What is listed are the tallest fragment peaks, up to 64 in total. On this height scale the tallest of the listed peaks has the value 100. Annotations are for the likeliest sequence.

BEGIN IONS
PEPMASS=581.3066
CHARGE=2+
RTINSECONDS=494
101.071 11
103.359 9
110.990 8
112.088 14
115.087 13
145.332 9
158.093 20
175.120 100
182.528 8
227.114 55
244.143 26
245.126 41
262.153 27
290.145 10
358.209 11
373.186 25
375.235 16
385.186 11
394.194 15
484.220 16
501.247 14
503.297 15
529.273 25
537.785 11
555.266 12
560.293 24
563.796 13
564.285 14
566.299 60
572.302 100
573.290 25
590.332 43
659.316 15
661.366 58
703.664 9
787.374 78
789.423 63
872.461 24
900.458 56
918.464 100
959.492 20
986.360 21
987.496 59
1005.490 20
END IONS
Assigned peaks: y1 +R 175.120 | y2 +S 262.153 | y3 +L 375.235 | y4 +Q 503.297 | y5 +S 590.332 | y6 +A 661.366 | y7 +Q 789.423 | y8 +E 918.464 | y9++ +R 537.785 | b2 +SR 244.143 | b3 +E 373.186 | b4 +Q 501.247 | b6 +AS 659.316 | b7 +Q 787.374 | b7++ 394.194 | b8 +L 900.458 | b9 +S 987.496 | y1-NH3 158.093 | y2-NH3 245.126 | y3-NH3 358.209 | y9-NH3++ 529.273 | b2-NH3 227.114 | b4-NH3 484.220 | b5-NH3 555.266 | b7-H2O++ 385.186 | a8 872.461 | a9 959.492 | parent-H2O++ 572.302 | immonium Q 101.071 | immonium R-NH3 112.088
Candidates:
#1 SREQASQLSR 0.99
Mods: none | Theoretical neutral mass: 1160.5898 Da | Mass error: +7.6 ppm | Intensity explained: 82% | Bonds covered: 9 of 9 | Precursor neutral mass: 1160.599 Da | Order not fixed by the main ion series: none

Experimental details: Biological source: Desulfofundulus sp. TPOSR. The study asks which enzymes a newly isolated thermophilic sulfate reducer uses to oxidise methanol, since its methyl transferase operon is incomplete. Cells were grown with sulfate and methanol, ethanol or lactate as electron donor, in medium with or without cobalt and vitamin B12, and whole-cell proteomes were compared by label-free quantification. Protease: trypsin. MS2 spectra: HCD, acquired on Orbitrap Exploris 480.